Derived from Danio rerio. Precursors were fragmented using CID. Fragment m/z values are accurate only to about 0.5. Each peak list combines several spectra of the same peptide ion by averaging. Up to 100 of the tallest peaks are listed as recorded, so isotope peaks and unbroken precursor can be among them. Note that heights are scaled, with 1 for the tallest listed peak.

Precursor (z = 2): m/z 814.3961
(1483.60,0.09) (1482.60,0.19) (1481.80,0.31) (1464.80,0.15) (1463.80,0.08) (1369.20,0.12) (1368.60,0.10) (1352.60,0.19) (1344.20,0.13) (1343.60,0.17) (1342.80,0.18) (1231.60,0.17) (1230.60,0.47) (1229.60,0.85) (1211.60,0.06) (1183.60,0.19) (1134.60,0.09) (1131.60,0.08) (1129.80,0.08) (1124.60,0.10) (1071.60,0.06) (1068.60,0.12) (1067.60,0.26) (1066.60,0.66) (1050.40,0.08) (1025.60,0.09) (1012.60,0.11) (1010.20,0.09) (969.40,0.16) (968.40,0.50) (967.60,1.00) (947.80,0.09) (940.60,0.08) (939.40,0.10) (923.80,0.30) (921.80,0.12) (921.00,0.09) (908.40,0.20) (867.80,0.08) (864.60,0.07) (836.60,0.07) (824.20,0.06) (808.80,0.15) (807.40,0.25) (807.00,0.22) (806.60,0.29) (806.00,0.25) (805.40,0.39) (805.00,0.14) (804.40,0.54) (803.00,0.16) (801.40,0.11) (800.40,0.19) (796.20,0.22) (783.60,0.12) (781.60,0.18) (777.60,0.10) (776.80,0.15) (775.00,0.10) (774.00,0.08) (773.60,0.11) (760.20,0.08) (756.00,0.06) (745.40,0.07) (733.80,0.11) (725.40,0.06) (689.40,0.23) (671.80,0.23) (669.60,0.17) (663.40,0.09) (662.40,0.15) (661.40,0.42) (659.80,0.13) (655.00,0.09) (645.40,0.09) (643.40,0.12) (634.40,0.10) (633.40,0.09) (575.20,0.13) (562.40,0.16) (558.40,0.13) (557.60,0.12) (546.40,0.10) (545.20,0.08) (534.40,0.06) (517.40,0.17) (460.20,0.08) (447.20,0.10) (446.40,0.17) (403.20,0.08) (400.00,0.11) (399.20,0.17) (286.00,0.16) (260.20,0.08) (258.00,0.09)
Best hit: DGIIYVYDNEDALK
Certainty: 0.99
Modifications: none; Formula: C73H110N16O26; Calculated mass: 1626.7777 Da; Bonds covered: 9 of 13
Peak labels: y2 at 260.20, b4 at 399.20, y4 at 446.40, a5 at 534.40, b5 at 562.40, a6 at 633.40, b6-H2O at 643.40, b6 at 661.40, b6 M+1 at 662.40, y6 at 689.40, y7 at 804.40, y8 at 967.60, y8 M+1 at 968.40, a9 at 1025.60, y9 at 1066.60, y9 M+1 at 1067.60, y10-H2O at 1211.60, y10 at 1229.60, y10 M+1 at 1230.60, y11 at 1342.80, b12 at 1368.60, b13-H2O at 1463.80, b13-NH3 at 1464.80, b13 at 1481.80